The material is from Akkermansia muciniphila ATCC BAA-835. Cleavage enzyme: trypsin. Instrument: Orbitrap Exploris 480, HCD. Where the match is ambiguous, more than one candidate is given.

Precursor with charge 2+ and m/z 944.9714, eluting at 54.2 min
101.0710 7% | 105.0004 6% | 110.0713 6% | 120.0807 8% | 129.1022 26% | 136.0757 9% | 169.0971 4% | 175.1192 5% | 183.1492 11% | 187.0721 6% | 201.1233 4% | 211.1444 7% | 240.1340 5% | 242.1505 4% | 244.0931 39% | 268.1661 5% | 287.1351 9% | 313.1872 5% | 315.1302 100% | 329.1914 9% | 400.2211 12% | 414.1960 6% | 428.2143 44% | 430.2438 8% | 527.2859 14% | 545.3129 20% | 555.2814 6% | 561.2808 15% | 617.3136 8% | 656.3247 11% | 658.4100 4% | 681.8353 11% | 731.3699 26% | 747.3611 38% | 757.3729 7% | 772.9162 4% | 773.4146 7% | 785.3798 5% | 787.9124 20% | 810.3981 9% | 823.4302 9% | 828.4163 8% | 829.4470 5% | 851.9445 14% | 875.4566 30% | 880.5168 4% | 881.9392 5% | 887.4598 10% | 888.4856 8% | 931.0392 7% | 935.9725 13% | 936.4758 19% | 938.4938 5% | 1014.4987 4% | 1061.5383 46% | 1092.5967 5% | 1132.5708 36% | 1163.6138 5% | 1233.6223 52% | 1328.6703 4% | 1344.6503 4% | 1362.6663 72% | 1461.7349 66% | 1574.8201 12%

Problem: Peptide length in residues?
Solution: The peptide has 17 residues.

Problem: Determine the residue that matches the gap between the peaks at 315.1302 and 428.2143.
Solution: Here the gap is 113.0841, a match for leucine or isoleucine (L/I) with its residue mass of 113.0841.

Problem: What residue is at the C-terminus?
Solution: Arginine (R).

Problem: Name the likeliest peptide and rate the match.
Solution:
- DAGAIVETAWKWMTGPR (99%)

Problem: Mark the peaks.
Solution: 175.1192 -> y1; 187.0721 -> b2; 242.1505 -> internal GAI; 244.0931 -> b3; 287.1351 -> a4; 313.1872 -> internal AGAI; 315.1302 -> b4; 329.1914 -> y3; 400.2211 -> a5; 428.2143 -> b5; 430.2438 -> y4; 527.2859 -> b6; 561.2808 -> y5; 617.3136 -> y10++; 656.3247 -> b7; 681.8353 -> y11++; 731.3699 -> y12++; 747.3611 -> y6; 757.3729 -> b8; 787.9124 -> y13++; 810.3981 -> b9-H2O; 823.4302 -> y14++; 828.4163 -> b9; 851.9445 -> y15++; 875.4566 -> y7; 887.4598 -> y16++; 935.9725 -> parent-H2O++; 936.4758 -> parent-H2O++ M+1; 1014.4987 -> b10; 1061.5383 -> y8; 1132.5708 -> y9; 1233.6223 -> y10; 1328.6703 -> b12; 1344.6503 -> y11-H2O; 1362.6663 -> y11; 1461.7349 -> y12; 1574.8201 -> y13

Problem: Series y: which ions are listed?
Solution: y1, y3, y4, y5, y6, y7, y8, y9, y10, y11, y12, y13, y14, y15 and y16.

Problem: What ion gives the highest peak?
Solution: The signal at m/z 315.1302 is annotated b4: the first 4 residues (DAGA), charge 1+.

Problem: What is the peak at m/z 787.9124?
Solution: The ion y13++ gives the peak at m/z 787.9124; it corresponds to the last 13 residues (IVETAWKWMTGPR), charge 2+.

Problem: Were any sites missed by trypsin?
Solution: 1 in total, after K11.